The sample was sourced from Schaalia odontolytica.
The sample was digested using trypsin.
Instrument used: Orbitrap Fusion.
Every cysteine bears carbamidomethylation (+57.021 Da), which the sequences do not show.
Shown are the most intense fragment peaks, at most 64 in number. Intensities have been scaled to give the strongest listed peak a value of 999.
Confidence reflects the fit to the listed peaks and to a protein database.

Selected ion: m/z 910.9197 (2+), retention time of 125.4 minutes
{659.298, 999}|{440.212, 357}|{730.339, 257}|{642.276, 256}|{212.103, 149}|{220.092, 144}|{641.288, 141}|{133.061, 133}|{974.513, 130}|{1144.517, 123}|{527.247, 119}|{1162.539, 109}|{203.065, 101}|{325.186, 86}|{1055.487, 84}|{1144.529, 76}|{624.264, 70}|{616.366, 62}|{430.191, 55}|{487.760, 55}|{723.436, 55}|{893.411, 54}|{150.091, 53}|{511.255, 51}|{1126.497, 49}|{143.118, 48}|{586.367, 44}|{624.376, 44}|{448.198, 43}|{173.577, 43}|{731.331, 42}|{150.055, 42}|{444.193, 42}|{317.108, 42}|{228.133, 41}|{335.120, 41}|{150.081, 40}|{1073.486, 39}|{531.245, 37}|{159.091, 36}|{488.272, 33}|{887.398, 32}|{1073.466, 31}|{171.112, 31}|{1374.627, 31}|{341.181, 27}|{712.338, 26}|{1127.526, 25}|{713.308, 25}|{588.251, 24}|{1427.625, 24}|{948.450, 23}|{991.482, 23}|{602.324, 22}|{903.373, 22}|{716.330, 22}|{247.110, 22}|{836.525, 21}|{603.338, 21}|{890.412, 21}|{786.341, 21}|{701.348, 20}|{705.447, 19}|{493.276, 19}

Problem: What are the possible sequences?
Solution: {"GLSTGLGDEGGFAPNLDSN": "99%"}

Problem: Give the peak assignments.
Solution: 659.298 = y6 | 440.212 = internal-PNLD | 730.339 = y7 | 642.276 = y6-NH3 | 212.103 = internal-PN | 220.092 = y2 | 641.288 = y6-H2O | 133.061 = y1 | 527.247 = internal-PNLDS | 1162.539 = b13 | 203.065 = y2-NH3 | 325.186 = internal-PNL | 1144.529 = b13-H2O | 430.191 = y4-H2O | 143.118 = a2 | 448.198 = y4 | 317.108 = y3-H2O | 228.133 = internal-NL | 335.120 = y3 | 1073.486 = b12-H2O | 887.398 = b10 | 171.112 = b2 | 341.181 = b4-H2O | 713.308 = y7-NH3 | 701.348 = b8

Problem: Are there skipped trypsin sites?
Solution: Count: 0.

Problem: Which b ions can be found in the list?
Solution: b2, b8, b10 and b13.